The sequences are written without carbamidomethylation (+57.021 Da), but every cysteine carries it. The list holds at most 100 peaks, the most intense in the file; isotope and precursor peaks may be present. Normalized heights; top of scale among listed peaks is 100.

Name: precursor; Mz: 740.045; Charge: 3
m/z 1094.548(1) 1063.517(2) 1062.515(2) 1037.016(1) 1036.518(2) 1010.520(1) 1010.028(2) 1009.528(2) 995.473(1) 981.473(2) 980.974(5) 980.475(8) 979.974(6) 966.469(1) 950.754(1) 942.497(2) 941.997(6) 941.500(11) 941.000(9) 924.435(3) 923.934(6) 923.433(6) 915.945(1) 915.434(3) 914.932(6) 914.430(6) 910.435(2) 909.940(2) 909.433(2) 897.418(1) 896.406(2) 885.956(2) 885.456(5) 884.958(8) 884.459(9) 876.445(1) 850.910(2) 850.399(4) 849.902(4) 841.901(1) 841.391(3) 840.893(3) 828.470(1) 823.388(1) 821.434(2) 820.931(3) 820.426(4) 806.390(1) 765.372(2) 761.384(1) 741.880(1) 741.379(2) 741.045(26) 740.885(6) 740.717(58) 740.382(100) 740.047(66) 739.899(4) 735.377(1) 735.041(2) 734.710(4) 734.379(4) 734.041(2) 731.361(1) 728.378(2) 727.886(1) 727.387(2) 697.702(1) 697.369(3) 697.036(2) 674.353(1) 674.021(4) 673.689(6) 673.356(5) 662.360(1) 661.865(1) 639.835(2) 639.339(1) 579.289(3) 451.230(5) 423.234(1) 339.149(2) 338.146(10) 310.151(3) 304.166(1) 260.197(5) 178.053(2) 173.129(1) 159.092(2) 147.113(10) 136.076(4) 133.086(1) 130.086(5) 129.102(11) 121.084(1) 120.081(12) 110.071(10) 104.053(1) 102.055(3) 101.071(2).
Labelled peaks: y1 at 147.113, y2 at 260.197, y11++ at 661.865, y12++ at 727.387, y13++ at 820.426, y14++ at 884.459, y15++ at 941.000, y16++ at 1009.528, y16+++ at 673.356, y17+++ at 697.036, b3 at 338.146, b4 at 451.230, b5 at 579.289, b6 at 765.372, b7 at 896.406, b8 at 995.473, b9 at 1094.548, b13++ at 806.390, b14++ at 849.902, b15++ at 923.433, b16++ at 979.974, b17++ at 1036.518, y1-H2O at 129.102, y1-NH3 at 130.086, b14-H2O++ at 840.893, b15-H2O++ at 914.430, a1 at 102.055, a3 at 310.151, a4 at 423.234, parent-H2O+++ at 734.041, parent-NH3+++ at 734.379, parent+++ at 740.047, imm. Q at 101.071, imm. M at 104.053, imm. H at 110.071, imm. F at 120.081, imm. W at 159.092, imm. F 13C at 121.084, b3 13C at 339.149, y16+++ 13C at 673.689, y16+++ 13C2 at 674.021, y16+++ 13C3 at 674.353, y17+++ 13C at 697.369, y17+++ 13C2 at 697.702, y12++ 13C at 727.886, parent-NH3+++ 13C at 734.710, parent-NH3+++ 13C2 at 735.041, parent-NH3+++ 13C3 at 735.377, parent+++ 13C at 740.382, parent+++ 13C2 at 740.717, parent+++ 13C3 at 741.045, y13++ 13C at 820.931, y13++ 13C2 at 821.434, b14-H2O++ 13C at 841.391, b14++ 13C at 850.399, y14++ 13C at 884.958, y14++ 13C2 at 885.456, y14++ 13C3 at 885.956, b15-H2O++ 13C at 914.932, b15-H2O++ 13C2 at 915.434, b15++ 13C at 923.934, b15++ 13C2 at 924.435, y15++ 13C at 941.500, y15++ 13C2 at 941.997, y15++ 13C3 at 942.497, b16++ 13C at 980.475, b16++ 13C2 at 980.974, b16++ 13C3 at 981.473, y16++ 13C at 1010.028, y16++ 13C2 at 1010.520, b17++ 13C at 1037.016
Plausible peptides:
* [Acetyl]-SAHLQWMVVRNCSSFLIK 99%
Mods: acetylation on the N-terminus | Calculated mass: 2217.1187 Da | Bonds covered: 14 of 17 | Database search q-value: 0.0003 | Taxon: Homo sapiens

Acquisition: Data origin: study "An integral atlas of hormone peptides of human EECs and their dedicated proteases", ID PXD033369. The sample originates from Homo sapiens. Recorded for this sample: genotype: CPE knockout. The digestion used trypsin. The mass spectrometer used for acquisition was Orbitrap Exploris 480.